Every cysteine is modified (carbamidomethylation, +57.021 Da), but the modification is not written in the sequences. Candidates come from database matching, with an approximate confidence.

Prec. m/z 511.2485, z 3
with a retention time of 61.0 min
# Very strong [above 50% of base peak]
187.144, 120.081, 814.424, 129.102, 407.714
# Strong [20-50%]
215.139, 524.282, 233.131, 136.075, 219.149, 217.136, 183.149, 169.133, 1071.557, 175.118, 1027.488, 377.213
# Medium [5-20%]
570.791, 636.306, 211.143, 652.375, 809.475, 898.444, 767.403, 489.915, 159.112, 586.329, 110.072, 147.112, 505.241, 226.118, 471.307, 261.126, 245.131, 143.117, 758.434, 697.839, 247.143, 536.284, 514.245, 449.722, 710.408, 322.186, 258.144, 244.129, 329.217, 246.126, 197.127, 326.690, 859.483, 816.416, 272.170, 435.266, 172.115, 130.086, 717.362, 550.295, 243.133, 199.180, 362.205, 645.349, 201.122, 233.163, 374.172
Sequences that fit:
1. M[Oxidation]LMIEMDKFTTR | strong
2. MLM[Oxidation]IEMDKFTTR | very weak
The site of the modification is ambiguous.
Chemical formula: C65H110N16O20S3
Error: -0.5 ppm
Intensity explained: 30%
Bond coverage: 9 of 11
Protein match: Tyrosinase copper-binding domain-containing protein (100116823, A0A7M6UVN2)
Position in protein: 521-532
Species: Nasonia vitripennis
Measured neutral mass: 1530.724 Da
Residues the ladder does not order: M1-L2
What each peak is under the best match: {"120.081": "imm. F", "524.282": "y4", "233.131": "a2", "175.118": "y1", "1027.488": "y8", "377.213": "y3", "570.791": "y9++", "636.306": "y10++", "652.375": "y5", "898.444": "y7", "767.403": "y6", "489.915": "prec-CH4SO+++", "261.126": "b2", "514.245": "y8++", "449.722": "y7++", "197.127": "b2-CH4SO", "326.690": "y5++", "374.172": "internal MIE"}
Probable second peptide in the scan: TLFVSGLPMDAKPR/3 at m/z 511.28, with b2 215.139, y2 272.170, b3 362.205, y5 586.329, y7 814.424, y10 1071.557

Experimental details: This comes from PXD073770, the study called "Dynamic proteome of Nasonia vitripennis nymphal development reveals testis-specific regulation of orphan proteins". This one is from Nasonia vitripennis. The digest was prepared with trypsin. The mass spectrometer was Q Exactive HF.